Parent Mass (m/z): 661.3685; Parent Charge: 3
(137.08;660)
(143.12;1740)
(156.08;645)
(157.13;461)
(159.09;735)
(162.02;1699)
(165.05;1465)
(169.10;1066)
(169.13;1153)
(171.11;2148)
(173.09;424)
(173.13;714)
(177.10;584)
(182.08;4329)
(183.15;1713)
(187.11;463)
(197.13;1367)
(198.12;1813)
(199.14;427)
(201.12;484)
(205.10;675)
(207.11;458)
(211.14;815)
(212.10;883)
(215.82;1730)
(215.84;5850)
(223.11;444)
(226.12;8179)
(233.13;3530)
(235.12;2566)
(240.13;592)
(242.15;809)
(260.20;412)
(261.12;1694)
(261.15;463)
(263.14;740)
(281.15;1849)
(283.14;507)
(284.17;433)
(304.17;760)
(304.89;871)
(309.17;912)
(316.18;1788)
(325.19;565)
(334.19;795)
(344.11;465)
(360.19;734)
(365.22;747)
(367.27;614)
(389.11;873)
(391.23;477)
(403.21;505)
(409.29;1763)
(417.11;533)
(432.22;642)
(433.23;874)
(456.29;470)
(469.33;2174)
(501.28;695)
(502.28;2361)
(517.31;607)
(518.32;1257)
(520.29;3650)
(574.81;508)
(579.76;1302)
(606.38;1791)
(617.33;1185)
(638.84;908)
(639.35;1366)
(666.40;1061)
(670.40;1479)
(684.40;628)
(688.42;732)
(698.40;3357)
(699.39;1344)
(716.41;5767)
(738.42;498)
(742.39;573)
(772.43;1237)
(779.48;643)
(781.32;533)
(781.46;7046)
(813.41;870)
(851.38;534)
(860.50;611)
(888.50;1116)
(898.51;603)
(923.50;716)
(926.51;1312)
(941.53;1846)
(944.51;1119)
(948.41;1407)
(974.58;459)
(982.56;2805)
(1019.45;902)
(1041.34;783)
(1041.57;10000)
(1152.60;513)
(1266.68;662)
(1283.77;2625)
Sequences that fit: {"HPVSVPVPQPYPVERAIP": "near certain, 99%"}
Modifications: none
Elemental formula: C93H144N24O24
Calculated monoisotopic mass: 1981.0785 Da
Share of listed intensity explained: 39%
Backbone bonds with an ion: 11 of 17
Source protein: Uncharacterized protein (HERILL_LOCUS8684, A0A7R8URU7)
Residues: 175-192
Protein's organism: Hermetia illucens
Residues whose order the peaks leave open: H1-P2, S4-V5, P8-Q9, R15-P18
Ions assigned: y(4) 456.29; y(6) +VE 684.40; y(7) +P 781.46; y(7)^2 391.23; y(8) +Y 944.51; y(9) +P 1041.57; y(11) +PQ 1266.68; b(2) +HP 235.12; b(3) +V 334.19; b(5) +SV 520.29; b(6) +P 617.33; b(6)^2 309.17; b(7) +V 716.41; b(9) +PQ 941.53; b(13)^2 699.39; y(2)-H2O 211.14; y(5)-H2O^2 284.17; y(6)-H2O 666.40; y(8)-H2O 926.51; y(10)-NH3 1152.60; y(14)-H2O^2 772.43; b(3)-H2O 316.18; b(4)-H2O 403.21; b(5)-H2O 502.28; b(7)-H2O 698.40; b(9)-H2O 923.50; a(7) 688.42; VPQ internal 325.19; YPV internal 360.19; PYPVER internal 742.39

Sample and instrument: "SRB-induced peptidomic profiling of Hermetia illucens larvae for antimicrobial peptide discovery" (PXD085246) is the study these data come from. The biological source of the sample is Hermetia illucens. The peptides under study were measured in the absence of a protease digestion step. These are HCD spectra acquired on Q Exactive HF-X.